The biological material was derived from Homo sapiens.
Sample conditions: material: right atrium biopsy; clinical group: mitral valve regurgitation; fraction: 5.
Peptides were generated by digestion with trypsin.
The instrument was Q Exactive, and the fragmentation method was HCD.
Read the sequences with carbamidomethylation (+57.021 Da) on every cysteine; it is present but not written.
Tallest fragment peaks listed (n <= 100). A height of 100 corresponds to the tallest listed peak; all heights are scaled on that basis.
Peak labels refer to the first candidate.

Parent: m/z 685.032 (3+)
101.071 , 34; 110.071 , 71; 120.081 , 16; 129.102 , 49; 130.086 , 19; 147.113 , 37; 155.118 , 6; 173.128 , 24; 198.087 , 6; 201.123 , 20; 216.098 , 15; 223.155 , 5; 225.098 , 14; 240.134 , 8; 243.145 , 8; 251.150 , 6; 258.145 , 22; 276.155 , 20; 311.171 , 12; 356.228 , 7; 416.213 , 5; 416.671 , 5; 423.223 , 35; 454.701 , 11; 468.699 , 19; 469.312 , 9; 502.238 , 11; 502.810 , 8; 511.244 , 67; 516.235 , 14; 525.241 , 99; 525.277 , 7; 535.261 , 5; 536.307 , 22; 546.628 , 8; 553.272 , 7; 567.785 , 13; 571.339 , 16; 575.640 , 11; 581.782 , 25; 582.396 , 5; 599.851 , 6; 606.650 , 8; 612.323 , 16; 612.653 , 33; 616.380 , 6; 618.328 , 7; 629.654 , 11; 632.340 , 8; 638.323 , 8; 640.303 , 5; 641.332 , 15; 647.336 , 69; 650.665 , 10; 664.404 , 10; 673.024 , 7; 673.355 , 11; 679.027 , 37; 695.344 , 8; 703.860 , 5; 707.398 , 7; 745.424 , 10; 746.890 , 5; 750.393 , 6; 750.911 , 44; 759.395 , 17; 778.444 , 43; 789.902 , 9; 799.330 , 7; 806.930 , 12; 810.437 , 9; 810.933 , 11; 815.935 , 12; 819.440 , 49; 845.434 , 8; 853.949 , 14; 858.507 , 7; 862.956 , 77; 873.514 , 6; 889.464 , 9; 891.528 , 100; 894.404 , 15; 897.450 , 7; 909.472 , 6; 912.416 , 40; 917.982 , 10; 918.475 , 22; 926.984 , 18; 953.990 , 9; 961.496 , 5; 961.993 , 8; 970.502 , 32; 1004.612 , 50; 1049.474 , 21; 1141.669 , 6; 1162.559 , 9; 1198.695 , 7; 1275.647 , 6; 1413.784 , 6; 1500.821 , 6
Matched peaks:
* 101.071 = immonium Q
* 110.071 = immonium H
* 120.081 = immonium F
* 129.102 = y1-H2O+
* 130.086 = y1-NH3+
* 147.113 = y1+
* 173.128 = a2+
* 198.087 = internal-SQ-H2O
* 201.123 = b2+
* 216.098 = internal-SQ
* 223.155 = internal-HI-CO
* 225.098 = internal-SH
* 243.145 = internal-NK
* 251.150 = internal-HI
* 258.145 = y2-H2O+
* 276.155 = y2+
* 311.171 = b3-H2O+
* 356.228 = internal-INK
* 416.213 = b4+
* 423.223 = y3+
* 469.312 = internal-IINK
* 502.810 = y8++
* 516.235 = b10-H2O++
* 525.241 = b10++
* 525.277 = a5+
* 535.261 = b5-H2O+
* 536.307 = y4+
* 553.272 = b5+
* 571.339 = y9++
* 575.640 = y15+++
* 581.782 = b11++
* 599.851 = y10++
* 618.328 = y16+++
* 638.323 = b12++
* 640.303 = b6+
* 647.336 = y17+++
* 664.404 = y5+
* 679.027 = prec-H2O+++
* 695.344 = b13++
* 707.398 = y12++
* 750.393 = b14-H2O++
* 750.911 = y13++
* 759.395 = b14++
* 778.444 = y6+
* 806.930 = b15-H2O++
* 810.437 = y14-H2O++
* 810.933 = y14-NH3++
* 815.935 = b15++
* 819.440 = y14++
* 853.949 = y15-H2O++
* 862.956 = y15++
* 873.514 = y7-H2O+
* 889.464 = b16++
* 891.528 = y7+
* 894.404 = b9-H2O+
* 912.416 = b9+
* 917.982 = y16-H2O++
* 918.475 = y16-NH3++
* 926.984 = y16++
* 953.990 = b17++
* 961.496 = y17-H2O++
* 961.993 = y17-NH3++
* 970.502 = y17++
* 1004.612 = y8+
* 1049.474 = b10+
* 1141.669 = y9+
* 1162.559 = b11+
* 1198.695 = y10+
* 1275.647 = b12+
* 1413.784 = y12+
* 1500.821 = y13+
Possible identities:
* LSQSHSNTGHIINKLFEK (confident)
Modified residues: none
Theoretical neutral mass: 2052.0752 Da
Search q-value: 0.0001
Protein: Caveolae-associated protein 4 (CAVIN4, Q5BKX8)
Species: Homo sapiens
Order not shown by the fragments: N7-T8